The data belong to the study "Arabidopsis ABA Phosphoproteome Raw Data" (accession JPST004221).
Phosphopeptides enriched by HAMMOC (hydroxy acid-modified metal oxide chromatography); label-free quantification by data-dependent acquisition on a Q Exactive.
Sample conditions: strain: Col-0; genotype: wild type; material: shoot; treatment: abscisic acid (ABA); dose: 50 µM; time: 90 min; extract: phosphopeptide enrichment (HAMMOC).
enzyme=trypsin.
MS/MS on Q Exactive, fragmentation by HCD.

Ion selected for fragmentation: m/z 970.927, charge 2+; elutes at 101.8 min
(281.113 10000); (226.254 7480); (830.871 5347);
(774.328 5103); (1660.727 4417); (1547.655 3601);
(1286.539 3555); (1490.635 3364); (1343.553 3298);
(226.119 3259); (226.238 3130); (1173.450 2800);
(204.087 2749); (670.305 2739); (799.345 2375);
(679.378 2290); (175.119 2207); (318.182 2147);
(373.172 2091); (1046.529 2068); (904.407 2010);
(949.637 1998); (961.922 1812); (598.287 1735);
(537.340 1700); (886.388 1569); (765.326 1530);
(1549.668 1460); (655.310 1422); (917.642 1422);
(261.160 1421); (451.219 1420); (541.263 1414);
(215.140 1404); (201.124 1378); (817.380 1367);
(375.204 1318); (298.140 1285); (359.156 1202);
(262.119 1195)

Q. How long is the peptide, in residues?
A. 18 residues in total.

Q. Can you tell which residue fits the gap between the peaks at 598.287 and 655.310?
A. Gap: 57.023 | Match: glycine (G) | Residue mass: 57.021

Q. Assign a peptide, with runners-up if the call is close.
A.
  KDEPAEESDGDLGFGLFD: 99%

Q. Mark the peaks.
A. 226.119 = b2-H2O, 261.160 = LF internal, 262.119 = GFG internal, 281.113 = y2, 298.140 = EPA internal, 318.182 = LGF internal, 373.172 = b3, 375.204 = LGFG internal, 451.219 = y4, 541.263 = b5, 598.287 = y5, 655.310 = y6, 670.305 = b6, 765.326 = b15-H2O++, 774.328 = b15++, 799.345 = b7, 830.871 = b16++, 886.388 = b8, 904.407 = b17++, 961.922 = precursor-H2O++, 1173.450 = b11, 1286.539 = b12, 1343.553 = b13, 1490.635 = b14, 1547.655 = b15, 1660.727 = b16